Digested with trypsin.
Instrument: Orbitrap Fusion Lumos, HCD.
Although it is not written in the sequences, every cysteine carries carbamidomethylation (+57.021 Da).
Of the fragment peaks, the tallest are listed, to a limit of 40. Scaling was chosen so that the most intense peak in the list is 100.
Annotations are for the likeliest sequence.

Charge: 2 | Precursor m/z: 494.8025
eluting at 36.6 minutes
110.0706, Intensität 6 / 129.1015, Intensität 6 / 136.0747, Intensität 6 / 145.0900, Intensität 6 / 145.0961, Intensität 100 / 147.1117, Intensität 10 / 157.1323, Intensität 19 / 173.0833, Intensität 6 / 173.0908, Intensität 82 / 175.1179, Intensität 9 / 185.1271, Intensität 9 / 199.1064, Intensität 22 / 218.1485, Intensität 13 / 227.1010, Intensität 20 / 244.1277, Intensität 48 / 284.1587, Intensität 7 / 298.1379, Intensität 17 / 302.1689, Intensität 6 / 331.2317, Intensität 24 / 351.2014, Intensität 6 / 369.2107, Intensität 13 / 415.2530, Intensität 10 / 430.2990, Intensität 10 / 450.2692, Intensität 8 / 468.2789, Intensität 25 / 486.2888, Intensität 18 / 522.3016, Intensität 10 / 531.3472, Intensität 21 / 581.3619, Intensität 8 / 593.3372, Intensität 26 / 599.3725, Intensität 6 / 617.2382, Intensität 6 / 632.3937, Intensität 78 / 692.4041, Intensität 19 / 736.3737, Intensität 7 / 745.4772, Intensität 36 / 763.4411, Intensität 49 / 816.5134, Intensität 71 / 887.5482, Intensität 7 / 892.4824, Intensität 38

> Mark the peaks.
147.1117 (y1) | 218.1485 (y2) | 331.2317 (y3) | 430.2990 (y4) | 531.3472 (y5) | 632.3937 (y6) | 745.4772 (y7) | 816.5134 (y8) | 887.5482 (y9) | 173.0908 (b2) | 244.1277 (b3) | 129.1015 (y1-H2O) | 145.0961 (a2) | 486.2888 (parent-NH3^2) | 157.1323 (AI-CO internal) | 185.1271 (AI internal) | 284.1587 (TTV-H2O internal) | 302.1689 (TTV internal) | 415.2530 (ITTV internal)

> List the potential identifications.
TAAITTVLAK
Posterior probability: 99%
Alternatives: n/a

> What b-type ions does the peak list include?
b2 and b3.

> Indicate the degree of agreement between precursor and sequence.
The mass error is -6.1 ppm, as the calculated m/z is 494.8055.

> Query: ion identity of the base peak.
m/z 145.0961 is assigned as a2, that is, the first 2 residues (TA), charge 1+, minus CO.